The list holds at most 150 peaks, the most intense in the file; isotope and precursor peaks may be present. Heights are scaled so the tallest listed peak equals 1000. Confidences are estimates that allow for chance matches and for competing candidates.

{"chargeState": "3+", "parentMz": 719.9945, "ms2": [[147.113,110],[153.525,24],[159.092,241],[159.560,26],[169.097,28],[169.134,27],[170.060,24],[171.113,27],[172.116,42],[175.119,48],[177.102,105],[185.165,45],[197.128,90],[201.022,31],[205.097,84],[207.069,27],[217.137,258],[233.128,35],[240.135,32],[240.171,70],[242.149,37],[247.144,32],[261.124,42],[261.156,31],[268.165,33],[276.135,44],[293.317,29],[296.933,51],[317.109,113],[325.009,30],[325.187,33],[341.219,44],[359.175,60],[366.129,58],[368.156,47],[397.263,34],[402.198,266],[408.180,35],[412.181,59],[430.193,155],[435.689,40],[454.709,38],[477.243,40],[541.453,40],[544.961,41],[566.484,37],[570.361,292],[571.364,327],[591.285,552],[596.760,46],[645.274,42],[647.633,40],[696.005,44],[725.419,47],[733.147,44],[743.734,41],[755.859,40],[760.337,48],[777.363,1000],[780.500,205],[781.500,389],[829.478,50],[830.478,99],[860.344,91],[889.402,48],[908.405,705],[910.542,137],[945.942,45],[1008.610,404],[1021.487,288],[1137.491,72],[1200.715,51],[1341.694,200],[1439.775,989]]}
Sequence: MLNSNTESPYLMWNNSTR
Conf.: 90%
PTMs: none
Formula: C91H140N26O31S2
Precursor mass error: -0.1 ppm
Intensity explained: 37%
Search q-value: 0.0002
From protein: DnaJ heat shock protein family (Hsp40) member C13 (Dnajc13, D4AFX7)
Residues: 1637-1654
Neutral mass: 2156.962 Da
Stretches of unproven order: M1-N3, S4-Y10, N15-T17
Annotated peaks:
159.092  immonium W
175.119  y1
217.137  a2
359.175  b3
454.709  y7^2
477.243  y4
591.285  y5
760.337  y6-NH3
777.363  y6
860.344  b8-NH3
908.405  y7
1021.487  y8
1137.491  b10

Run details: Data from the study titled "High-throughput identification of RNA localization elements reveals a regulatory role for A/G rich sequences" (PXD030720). Organism(s): Mus musculus. Desthiobiotinylated in vitro transcribed RNA probes on streptavidin beads incubated with differentiated CAD or N2a cell lysate; eluates TCA-precipitated, microwave-assisted trypsin digestion; nanoAcquity UPLC with Q Exactive, HCD; MaxQuant label-free. The sample: material: RNA pull-down eluate from differentiated neuronal cell lysate; extract: desthiobiotinylated RNA affinity purification. Proteins were cut into peptides with trypsin. Mass spectrometer used: Q Exactive HF. Note that fragments of known charge are reported as if singly charged.